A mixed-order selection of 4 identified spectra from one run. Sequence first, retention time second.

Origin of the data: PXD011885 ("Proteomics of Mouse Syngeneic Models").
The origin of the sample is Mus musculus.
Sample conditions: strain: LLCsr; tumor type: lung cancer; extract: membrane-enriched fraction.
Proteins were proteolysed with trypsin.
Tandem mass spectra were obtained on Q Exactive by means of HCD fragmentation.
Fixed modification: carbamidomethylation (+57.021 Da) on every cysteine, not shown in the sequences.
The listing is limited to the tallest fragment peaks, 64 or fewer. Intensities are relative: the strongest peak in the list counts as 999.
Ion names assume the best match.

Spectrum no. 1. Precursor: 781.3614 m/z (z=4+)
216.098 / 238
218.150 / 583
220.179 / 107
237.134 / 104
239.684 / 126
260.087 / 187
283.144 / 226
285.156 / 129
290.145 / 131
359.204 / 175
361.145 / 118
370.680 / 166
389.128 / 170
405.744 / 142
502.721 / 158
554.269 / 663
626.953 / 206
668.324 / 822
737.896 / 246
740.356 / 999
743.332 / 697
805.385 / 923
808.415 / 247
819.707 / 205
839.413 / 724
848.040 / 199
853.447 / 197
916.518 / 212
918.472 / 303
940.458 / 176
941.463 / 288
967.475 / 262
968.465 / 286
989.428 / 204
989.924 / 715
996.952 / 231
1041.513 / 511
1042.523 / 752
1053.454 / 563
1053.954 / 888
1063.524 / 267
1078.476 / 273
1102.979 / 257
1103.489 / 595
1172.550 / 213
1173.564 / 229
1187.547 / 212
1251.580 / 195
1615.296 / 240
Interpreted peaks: y2 (218.150), b6++ (370.680), b5 (554.269), y16+++ (626.953), y6 (668.324), b6 (740.356), y7 (805.385), b7 (839.413), b22+++ (848.040), y8 (918.472), b8 (967.475), b17++ (989.428), y18++ (996.952), b18++ (1053.454), b18++ M+1 (1053.954), y19++ (1078.476), b19++ (1102.979), b19++ M+1 (1103.489), b10 (1187.547)
Proposed sequence: RDGPQWVQYGGHCYASDQVLHSFSEAK
ID confidence: very high, 99%
RT: 88.5 min

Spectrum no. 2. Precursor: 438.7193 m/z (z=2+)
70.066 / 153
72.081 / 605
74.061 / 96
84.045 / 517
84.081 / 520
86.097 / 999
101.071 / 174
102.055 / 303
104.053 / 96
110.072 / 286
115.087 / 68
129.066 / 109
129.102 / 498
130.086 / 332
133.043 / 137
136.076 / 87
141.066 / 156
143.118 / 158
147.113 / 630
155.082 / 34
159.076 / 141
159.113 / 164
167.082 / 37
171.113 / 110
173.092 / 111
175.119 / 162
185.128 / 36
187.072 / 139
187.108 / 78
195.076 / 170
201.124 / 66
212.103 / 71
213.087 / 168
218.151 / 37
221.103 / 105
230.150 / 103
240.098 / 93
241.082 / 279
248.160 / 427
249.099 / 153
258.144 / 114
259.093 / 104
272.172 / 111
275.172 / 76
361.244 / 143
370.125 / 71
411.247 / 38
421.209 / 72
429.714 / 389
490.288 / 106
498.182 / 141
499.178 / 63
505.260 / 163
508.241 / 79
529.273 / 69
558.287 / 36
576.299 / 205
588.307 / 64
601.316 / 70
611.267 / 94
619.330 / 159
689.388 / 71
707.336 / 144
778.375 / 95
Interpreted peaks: imm. T (74.061), imm. E-H2O (84.045), imm. K-NH3 (84.081), imm. L/I (86.097), a1 (101.071), imm. E (102.055), y1-H2O (129.102), y1-NH3 (130.086), y1 (147.113), y2-H2O (230.150), b2-H2O (240.098), b2-NH3 (241.082), y2 (248.160), y3 (361.244), b3-NH3 (370.125), prec-H2O++ (429.714), y4 (490.288), b4-H2O (498.182), y5-H2O (601.316), b5-H2O (611.267), y5 (619.330)
Proposed sequence: QEEELTK
ID confidence: very high, 99%
RT: 27.0 min

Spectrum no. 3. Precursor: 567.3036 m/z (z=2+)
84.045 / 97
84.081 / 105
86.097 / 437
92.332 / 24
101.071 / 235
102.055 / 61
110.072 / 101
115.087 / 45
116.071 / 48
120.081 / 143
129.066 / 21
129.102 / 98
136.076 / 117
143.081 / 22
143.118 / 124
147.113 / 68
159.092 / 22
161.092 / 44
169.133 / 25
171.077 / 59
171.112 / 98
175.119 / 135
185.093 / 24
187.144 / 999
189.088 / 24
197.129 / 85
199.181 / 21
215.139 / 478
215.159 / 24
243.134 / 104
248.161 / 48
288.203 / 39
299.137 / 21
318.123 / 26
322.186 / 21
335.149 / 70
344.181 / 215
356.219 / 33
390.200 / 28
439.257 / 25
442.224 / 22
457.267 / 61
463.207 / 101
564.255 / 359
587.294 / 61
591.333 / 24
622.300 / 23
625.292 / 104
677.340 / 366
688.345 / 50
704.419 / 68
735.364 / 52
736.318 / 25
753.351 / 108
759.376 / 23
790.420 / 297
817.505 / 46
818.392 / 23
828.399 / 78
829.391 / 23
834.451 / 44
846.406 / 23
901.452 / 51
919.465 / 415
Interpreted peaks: imm. E-H2O (84.045), imm. L/I (86.097), imm. Q (101.071), imm. E (102.055), y1 (175.119), a2 (187.144), b2-H2O (197.129), b2 (215.139), internal LE (243.134), y2-NH3 (318.123), y2 (335.149), b3 (344.181), internal LEL (356.219), b4-H2O (439.257), b4 (457.267), y3 (463.207), y4 (564.255), y5 (677.340), y6 (790.420), y7-H2O (901.452), y7 (919.465)
Proposed sequence: TLELLTQCR
ID confidence: very high, 99%
RT: 73.4 min

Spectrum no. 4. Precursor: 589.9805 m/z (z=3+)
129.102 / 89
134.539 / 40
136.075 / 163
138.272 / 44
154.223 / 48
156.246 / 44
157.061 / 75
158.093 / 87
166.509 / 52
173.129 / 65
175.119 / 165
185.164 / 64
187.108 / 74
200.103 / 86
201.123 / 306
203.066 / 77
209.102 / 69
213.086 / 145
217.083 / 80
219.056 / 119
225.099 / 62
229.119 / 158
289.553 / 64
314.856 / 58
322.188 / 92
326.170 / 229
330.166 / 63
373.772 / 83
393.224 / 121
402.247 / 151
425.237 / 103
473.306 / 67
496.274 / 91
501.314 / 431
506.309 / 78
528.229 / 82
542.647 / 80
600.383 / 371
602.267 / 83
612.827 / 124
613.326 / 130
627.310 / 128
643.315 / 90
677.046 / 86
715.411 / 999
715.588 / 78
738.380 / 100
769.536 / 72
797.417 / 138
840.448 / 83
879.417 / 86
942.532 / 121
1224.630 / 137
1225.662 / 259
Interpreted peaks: y1-NH3 (158.093), y1 (175.119), b2 (203.066), internal PDL (326.170), y3 (402.247), internal PDLV (425.237), internal PDLVA (496.274), y4 (501.314), b5 (528.229), y5 (600.383), y6 (715.411), y8 (942.532)
Proposed sequence: SDPDLVAQNIDVVLNR
ID confidence: very high, 99%
RT: 109.0 min